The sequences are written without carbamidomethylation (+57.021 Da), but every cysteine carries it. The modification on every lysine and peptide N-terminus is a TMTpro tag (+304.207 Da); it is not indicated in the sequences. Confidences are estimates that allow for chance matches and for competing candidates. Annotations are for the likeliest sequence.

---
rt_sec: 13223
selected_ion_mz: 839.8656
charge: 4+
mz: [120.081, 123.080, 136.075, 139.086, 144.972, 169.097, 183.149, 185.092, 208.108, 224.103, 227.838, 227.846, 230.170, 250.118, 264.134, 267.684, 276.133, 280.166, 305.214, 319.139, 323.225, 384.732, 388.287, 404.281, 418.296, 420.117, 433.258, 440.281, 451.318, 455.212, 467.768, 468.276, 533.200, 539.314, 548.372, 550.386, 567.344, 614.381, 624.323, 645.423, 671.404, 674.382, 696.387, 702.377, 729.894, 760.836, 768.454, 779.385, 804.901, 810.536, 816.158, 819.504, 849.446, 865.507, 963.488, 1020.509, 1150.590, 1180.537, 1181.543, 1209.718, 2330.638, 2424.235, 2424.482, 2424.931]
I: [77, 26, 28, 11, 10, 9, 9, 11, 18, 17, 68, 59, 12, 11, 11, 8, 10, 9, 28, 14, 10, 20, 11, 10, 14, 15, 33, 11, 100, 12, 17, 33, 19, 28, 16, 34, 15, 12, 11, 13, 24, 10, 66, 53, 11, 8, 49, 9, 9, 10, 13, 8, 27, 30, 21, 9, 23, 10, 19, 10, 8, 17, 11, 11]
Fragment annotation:
y1+ 451.318
immonium F 120.081
b3+ 702.377
y4+ 768.454
b1+ 468.276
y5++ 433.258
y5+ 865.507
intact tag 305.214
b2+ 539.314
immonium Y 136.075
b4+ 849.446
y3+ 671.404
b5+ 963.488
y4++ 384.732
y6-H3PO4++ 467.768
internal-FNG 319.139
y2+ 614.381
a1+ 440.281
b7+ 1180.537
a3+ 674.382
b6+ 1020.509
internal-AP 169.097
Best hit: YAYFNGCSS[Phospho]PTAPLS[Phospho]PM[Oxidation]S[Phospho]PPGYK 60% / YAYFNGCS[Phospho]SPTAPLS[Phospho]PM[Oxidation]S[Phospho]PPGYK 10% / YAYFNGCS[Phospho]S[Phospho]PTAPLSPM[Oxidation]S[Phospho]PPGYK 10% / YAYFNGCSSPT[Phospho]APLS[Phospho]PM[Oxidation]S[Phospho]PPGYK 5%
These differ only in where the modification sits.

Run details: Origin (species): Homo sapiens. Sample conditions: method: TMTpro 18-plex, Orbitrap HCD MS2. The digest was prepared with trypsin. The fragmentation method was HCD.